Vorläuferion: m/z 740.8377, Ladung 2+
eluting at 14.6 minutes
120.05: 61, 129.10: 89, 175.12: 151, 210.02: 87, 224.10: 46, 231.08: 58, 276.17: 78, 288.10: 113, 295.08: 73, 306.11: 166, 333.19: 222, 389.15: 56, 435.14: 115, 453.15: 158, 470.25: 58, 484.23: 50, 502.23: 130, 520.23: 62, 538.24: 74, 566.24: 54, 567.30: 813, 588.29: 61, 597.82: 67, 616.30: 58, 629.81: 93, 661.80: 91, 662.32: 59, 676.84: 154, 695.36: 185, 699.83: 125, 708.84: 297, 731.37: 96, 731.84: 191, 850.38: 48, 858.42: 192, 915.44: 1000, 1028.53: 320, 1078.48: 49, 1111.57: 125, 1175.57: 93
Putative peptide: GTM[Oxidation]M[Oxidation]IGYQPHGTR (99%)
Mods: oxidation on M3 and oxidation on M4; Elemental formula: C61H97N19O20S2; Calculated monoisotopic mass: 1479.6599 Da; Precursor error: +0.7 ppm; Explained intensity: 82%; Backbone bonds with an ion: 11 of 12; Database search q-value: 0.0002; Protein's organism: Mus musculus; Precursor neutral mass: 1479.661 Da; Residues whose order the peaks leave open: G1-T2
What each peak is: y1 175.12, y2 276.17, b3-H2O 288.10, int(M[Oxidation]M[Oxidation]) 295.08, b3 306.11, y3 333.19, b4-CH4SO 389.15, b4-H2O 435.14, b4 453.15, y4 470.25, b5-CH4SO 502.23, a5 538.24, b5 566.24, y5 567.30, y10²⁺ 588.29, y11-CH4SO²⁺ 629.81, y11²⁺ 661.80, y6 695.36, parent-CH4SO²⁺ 708.84, parent-H2O²⁺ 731.84, b8-CH4SO 850.38, y7 858.42, y8 915.44, y9 1028.53, y10-CH4SO 1111.57, y10 1175.57

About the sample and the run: Sample species: Mus musculus. The study looked for proteins secreted by brown adipocytes that could drive browning of white fat. Serum-free conditioned medium from differentiated immortalized mouse brown adipocytes was concentrated and profiled by gel-based LC-MS/MS proteomics to catalogue secreted proteins. Sample conditions: strain: immortalized brown preadipocytes; material: conditioned medium of differentiated brown adipocytes; medium: serum-free medium, 24 h; extract: 3-kDa concentrated secreted proteins, in-gel tryptic digest. The digestion used trypsin. Tandem mass spectra were obtained on Q Exactive.